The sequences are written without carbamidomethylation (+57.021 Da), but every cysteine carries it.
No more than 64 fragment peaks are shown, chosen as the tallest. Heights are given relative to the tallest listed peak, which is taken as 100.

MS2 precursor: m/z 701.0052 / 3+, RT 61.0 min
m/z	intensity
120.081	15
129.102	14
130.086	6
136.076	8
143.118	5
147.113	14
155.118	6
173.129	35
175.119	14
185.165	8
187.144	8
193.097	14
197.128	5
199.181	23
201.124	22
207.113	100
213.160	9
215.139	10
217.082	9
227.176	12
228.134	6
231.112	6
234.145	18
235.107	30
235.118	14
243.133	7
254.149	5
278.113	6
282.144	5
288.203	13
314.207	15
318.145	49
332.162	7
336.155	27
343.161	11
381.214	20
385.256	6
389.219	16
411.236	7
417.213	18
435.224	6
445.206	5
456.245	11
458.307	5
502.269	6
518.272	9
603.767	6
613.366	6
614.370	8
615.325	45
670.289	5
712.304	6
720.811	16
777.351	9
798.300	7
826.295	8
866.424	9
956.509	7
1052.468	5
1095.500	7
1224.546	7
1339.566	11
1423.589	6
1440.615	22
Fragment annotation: 147.11 [y1] | 234.15 [y2] | 381.21 [y3] | 518.27 [y4] | 615.33 [y5] | 866.42 [y7] | 1095.50 [y9] | 1224.55 [y10] | 1339.57 [y11] | 670.29 [y11(2+)] | 1440.62 [y12] | 720.81 [y12(2+)] | 777.35 [y13(2+)] | 235.11 [b2] | 336.16 [b3] | 435.22 [b4] | 129.10 [y1-H2O] | 130.09 [y1-NH3] | 603.77 [y10-H2O(2+)] | 1423.59 [y12-NH3] | 712.30 [y12-NH3(2+)] | 318.15 [b3-H2O] | 417.21 [b4-H2O] | 207.11 [a2] | 173.13 [int(TV-CO)] | 185.17 [int(VL-CO)] | 187.14 [int(IT-CO)] | 197.13 [int(IT-H2O)] | 199.18 [int(LI-CO)] | 201.12 [int(TV)] | 213.16 [int(VL)] | 215.14 [int(IT)] | 217.08 [int(TD)] | 227.18 [int(LI)] | 235.12 [int(HP)] | 314.21 [int(TVL)] | 120.08 [F immonium]
Interpretation: SFTVLITDENDNHPHFSK
Chance of being right: 99%
Elemental formula: C93H137N25O31
Monoisotopic mass: 2099.9912 Da
Bond coverage: 14 of 17
Source protein: Protocadherin-19 (PCDH19, Q8TAB3)
Precursor neutral mass: 2099.994 Da
Order not shown by the fragments: S1-F2, N10-D11, N12-H13

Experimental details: Organism: Homo sapiens. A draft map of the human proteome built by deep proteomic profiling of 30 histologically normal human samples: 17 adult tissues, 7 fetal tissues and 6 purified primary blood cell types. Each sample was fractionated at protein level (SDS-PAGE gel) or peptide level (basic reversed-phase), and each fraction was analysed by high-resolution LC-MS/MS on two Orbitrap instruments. Experimental condition: clinical group: histologically normal; time: fetal; material: brain; extract: basic reversed-phase peptide fractionation; method: basic reversed-phase fractionation, LTQ Orbitrap Elite; fraction: 11. The proteins underwent trypsin digestion. Precursor fragmentation: HCD.